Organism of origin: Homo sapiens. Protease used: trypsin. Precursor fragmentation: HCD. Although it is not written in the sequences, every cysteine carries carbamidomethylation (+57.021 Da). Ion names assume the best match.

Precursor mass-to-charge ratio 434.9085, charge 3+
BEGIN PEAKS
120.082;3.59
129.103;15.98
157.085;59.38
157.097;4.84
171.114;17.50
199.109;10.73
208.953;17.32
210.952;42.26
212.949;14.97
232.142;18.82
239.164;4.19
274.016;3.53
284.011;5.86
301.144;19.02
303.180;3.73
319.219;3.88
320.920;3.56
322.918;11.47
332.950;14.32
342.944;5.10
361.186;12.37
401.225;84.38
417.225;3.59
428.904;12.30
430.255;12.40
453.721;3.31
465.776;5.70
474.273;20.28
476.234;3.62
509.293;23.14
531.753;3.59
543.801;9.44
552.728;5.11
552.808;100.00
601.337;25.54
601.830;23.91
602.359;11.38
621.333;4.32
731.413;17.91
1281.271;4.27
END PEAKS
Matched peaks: {"232.142": "y2", "361.186": "y3", "474.273": "y4", "602.359": "y5", "731.413": "y6", "430.255": "y7++", "465.776": "y8++", "509.293": "y9++", "552.808": "y10++", "601.337": "y11++", "401.225": "y11+++", "199.109": "b2", "543.801": "y10-H2O++", "171.114": "a2", "428.904": "prec-H2O+++"}
Leading candidate: TPSSAKEKIEGR
Est. probability: 0.99
Error: +7.5 ppm
Protein: Condensin-2 complex subunit D3 (NCAPD3, P42695)